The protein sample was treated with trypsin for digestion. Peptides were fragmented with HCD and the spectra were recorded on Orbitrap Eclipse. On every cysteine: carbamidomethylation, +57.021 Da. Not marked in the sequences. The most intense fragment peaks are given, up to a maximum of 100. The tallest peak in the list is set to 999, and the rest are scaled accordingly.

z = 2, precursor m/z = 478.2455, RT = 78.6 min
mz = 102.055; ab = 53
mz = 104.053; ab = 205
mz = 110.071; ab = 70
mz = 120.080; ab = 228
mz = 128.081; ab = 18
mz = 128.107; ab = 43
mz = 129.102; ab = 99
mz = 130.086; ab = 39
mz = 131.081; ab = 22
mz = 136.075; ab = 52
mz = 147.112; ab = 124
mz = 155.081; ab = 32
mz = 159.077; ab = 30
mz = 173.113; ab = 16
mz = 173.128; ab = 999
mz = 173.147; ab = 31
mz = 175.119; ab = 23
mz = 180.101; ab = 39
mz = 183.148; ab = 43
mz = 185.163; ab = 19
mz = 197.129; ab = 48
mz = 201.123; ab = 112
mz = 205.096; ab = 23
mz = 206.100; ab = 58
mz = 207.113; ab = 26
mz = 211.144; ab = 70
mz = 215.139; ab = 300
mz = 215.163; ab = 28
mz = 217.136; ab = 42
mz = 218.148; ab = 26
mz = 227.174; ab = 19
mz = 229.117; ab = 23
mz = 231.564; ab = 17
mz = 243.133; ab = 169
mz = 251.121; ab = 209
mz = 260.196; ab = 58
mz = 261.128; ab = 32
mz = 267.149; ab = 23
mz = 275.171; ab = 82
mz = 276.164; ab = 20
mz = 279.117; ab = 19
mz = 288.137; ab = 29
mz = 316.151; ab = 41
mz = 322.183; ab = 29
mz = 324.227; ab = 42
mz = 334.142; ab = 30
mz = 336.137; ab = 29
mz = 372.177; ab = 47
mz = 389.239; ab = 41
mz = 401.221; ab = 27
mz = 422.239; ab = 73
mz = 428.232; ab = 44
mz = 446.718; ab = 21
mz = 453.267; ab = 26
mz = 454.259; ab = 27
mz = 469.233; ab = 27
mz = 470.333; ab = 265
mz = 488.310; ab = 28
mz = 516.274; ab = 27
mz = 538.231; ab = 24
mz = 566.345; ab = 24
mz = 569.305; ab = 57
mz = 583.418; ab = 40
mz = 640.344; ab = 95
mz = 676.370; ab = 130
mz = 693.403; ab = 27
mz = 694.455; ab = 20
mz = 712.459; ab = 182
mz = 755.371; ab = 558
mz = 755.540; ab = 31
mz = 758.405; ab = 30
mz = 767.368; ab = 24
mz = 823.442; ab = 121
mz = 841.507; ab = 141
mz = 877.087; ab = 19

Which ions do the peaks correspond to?
imm. F = 120.080; y1-H2O = 129.102; y1-NH3 = 130.086; y1 = 147.112; a2 = 173.128; b2 = 201.123; internal FG = 205.096; y2 = 218.148; internal ID = 229.117; y3 = 275.171; b3 = 316.151; internal DAF = 334.142; y4 = 422.239; y5 = 569.305; y6 = 640.344; y7 = 755.371

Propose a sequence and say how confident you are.
#1 SIDAFFGAK (99%)
Another precursor seems to contribute: LEEIPLIK, charge 2, m/z 477.79; its peaks: b2 = 243.133; y2 = 260.196; b3 = 372.177; y4 = 470.333; y5 = 583.418; y6 = 712.459